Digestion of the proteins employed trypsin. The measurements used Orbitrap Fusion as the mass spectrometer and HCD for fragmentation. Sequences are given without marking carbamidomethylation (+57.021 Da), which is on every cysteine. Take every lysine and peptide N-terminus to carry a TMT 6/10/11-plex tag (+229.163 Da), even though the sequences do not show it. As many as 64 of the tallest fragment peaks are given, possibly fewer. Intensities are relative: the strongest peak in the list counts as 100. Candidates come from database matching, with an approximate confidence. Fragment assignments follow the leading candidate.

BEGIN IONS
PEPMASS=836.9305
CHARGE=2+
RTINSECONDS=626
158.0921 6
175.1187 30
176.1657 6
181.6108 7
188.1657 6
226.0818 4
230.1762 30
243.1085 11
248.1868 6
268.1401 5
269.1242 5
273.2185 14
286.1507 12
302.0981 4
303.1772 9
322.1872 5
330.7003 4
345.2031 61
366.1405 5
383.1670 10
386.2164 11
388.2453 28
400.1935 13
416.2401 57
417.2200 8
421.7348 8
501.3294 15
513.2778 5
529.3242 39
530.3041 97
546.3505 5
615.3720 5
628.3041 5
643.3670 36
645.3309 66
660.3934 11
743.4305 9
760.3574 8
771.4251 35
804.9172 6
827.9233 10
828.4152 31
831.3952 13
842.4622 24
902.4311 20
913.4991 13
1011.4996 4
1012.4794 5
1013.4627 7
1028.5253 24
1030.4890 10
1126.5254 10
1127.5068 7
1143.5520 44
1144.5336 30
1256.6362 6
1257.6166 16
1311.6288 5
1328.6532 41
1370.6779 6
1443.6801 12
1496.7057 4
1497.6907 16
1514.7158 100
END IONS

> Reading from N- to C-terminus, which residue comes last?
Arginine, i.e. R.

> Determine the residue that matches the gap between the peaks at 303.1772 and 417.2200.
The match is asparagine (N): gap 114.0428, residue mass 114.0429.

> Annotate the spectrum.
y1 175.1187, y2 303.1772, y3 417.2200, y4 530.3041, y5 645.3309, y6 760.3574, y7 831.3952, y8 902.4311, y9 1030.4890, y10 1144.5336, y11 1257.6166, y12 1328.6532, b3 529.3242, b4 643.3670, b5 771.4251, b6 842.4622, b7 913.4991, b8 1028.5253, b9 1143.5520, b10 1256.6362, b11 1370.6779, y1-17 158.0921, y2-17 286.1507, y3-17 400.1935, y4-17 513.2778, y5-17 628.3041, y9-18 1012.4794, y9-17 1013.4627, y10-17 1127.5068, y12-17 1311.6288, b8-17 1011.4996, b9-17 1126.5254, a3 501.3294, prec-18^2 827.9233, prec-17^2 828.4152, internal NQ 243.1085, internal ADD 302.0981

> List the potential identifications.
DALNQAADDLNQR - secure

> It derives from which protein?
Cell division protein ZapA (zapA, P0ADS4), residues 25 to 37.

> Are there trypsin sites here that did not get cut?
No.

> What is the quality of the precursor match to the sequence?
Theoretical m/z = 836.9262, thus error = +5.1 ppm.